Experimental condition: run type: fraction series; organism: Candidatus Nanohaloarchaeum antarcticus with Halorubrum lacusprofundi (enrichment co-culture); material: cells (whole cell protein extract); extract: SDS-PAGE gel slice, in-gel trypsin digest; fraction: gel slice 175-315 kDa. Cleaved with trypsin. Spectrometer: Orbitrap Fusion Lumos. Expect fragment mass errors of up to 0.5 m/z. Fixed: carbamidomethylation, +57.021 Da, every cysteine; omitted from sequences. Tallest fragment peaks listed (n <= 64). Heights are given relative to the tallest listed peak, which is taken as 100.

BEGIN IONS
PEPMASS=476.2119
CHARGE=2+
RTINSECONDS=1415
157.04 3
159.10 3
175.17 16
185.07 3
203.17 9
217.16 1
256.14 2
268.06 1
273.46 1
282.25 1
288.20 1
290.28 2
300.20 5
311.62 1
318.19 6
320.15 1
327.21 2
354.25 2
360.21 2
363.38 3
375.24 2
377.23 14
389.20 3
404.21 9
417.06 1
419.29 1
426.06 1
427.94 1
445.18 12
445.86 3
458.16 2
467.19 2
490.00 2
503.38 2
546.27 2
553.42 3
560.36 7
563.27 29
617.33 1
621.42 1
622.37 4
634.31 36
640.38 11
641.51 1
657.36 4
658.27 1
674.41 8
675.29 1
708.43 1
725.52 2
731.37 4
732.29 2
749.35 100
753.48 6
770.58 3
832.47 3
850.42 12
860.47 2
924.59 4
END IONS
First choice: TTDAWSDR - almost certain, 99%
Modifications: none | Molecular formula: C39H58N12O16 | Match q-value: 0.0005 | Precursor neutral mass: 950.409 Da | Stretches of unproven order: S6-R8
Peak assignments:
159.10,imm(W)
175.17,y1+ or a2+
185.07,b2-H2O+
203.17,b2+
300.20,b3-H2O+
318.19,b3+
360.21,y3-NH3+
377.23,y3+
389.20,b4+
563.27,y4+
634.31,y5+
731.37,y6-H2O+
749.35,y6+
832.47,y7-H2O+
850.42,y7+